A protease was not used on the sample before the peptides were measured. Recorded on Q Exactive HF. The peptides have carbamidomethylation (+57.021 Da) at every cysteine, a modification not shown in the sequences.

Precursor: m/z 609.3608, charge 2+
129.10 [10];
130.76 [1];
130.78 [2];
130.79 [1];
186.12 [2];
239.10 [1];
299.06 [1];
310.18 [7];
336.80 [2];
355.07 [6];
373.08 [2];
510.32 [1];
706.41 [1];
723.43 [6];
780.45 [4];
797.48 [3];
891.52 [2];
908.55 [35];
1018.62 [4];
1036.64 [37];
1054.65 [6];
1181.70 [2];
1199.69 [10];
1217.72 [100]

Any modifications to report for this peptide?
No modification to report.

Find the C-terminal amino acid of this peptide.
Y = tyrosine.

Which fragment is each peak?
310.18 -> y2 +KY; 723.43 -> b5; 780.45 -> b6 +G; 908.55 -> b7 +K; 1036.64 -> b8 +K; 706.41 -> b5-NH3; 891.52 -> b7-NH3; 510.32 -> b8-NH3^2; 1217.72 -> prec; 186.12 -> internal KG

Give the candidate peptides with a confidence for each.
RKFYKGKKY (confident)

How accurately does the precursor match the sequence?
m/z (calc) = 609.3613; error = -0.8 ppm.

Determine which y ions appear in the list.
y2.